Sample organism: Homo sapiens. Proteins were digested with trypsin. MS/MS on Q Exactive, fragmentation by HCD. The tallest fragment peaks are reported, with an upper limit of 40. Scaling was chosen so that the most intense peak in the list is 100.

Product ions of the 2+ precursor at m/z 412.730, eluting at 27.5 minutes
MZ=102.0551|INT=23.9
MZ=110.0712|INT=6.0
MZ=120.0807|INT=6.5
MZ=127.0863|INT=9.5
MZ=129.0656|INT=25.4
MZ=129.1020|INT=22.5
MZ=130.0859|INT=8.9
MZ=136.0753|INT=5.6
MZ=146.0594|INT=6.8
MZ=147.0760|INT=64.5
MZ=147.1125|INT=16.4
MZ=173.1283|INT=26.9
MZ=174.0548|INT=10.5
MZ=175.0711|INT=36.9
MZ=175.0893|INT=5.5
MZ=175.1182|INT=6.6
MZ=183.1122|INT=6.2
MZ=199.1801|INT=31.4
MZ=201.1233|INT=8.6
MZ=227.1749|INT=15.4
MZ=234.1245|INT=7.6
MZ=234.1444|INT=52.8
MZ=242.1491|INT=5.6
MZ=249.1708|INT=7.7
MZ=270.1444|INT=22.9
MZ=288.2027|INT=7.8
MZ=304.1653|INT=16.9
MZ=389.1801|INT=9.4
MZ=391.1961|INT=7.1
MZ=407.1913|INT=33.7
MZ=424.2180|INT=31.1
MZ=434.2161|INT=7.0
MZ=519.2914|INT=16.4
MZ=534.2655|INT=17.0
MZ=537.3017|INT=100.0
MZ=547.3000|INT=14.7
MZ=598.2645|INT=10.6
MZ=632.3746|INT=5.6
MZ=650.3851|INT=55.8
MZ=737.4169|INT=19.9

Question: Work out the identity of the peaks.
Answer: 129.1020 (y1-H2O); 130.0859 (y1-NH3); 147.0760 (a2); 147.1125 (y1); 173.1283 (int. SI-CO); 175.0711 (b2); 183.1122 (int. SI-H2O); 199.1801 (int. IL-CO); 201.1233 (int. SI); 227.1749 (int. IL); 234.1444 (y2); 270.1444 (b3-H2O); 304.1653 (int. LW[+3.9949]); 391.1961 (int. LW[+3.9949]S); 407.1913 (y3-NH3); 424.2180 (y3); 519.2914 (y4-H2O); 537.3017 (y4); 632.3746 (y5-H2O); 650.3851 (y5); 737.4169 (y6)

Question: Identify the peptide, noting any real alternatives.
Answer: SSILW[+3.9949]SK 0.90

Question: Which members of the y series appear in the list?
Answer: y1, y2, y3, y4, y5 and y6.